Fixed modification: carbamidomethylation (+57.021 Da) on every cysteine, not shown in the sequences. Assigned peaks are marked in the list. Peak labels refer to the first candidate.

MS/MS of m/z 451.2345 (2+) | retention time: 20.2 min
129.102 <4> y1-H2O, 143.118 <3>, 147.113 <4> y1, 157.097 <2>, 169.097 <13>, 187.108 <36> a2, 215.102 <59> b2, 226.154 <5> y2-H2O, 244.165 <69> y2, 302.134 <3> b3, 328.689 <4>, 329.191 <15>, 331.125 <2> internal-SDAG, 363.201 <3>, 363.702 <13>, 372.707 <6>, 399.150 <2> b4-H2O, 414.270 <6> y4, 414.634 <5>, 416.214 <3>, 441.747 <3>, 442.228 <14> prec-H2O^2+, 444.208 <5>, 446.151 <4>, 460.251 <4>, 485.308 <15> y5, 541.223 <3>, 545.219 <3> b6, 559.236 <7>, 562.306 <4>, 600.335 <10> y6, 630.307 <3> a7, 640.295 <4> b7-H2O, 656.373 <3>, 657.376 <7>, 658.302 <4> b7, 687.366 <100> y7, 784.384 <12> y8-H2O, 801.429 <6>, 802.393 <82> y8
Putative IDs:
- VDSDAGIPK (very high)
PTMs: none; Mass error: -0.9 ppm; Matched intensity: 79%; Backbone bonds with an ion: 8 of 8; Precursor neutral mass: 900.454 Da

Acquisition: The sample: run type: standard. Fragmentation technique: HCD. No biological sample was used; the peptides were synthesised.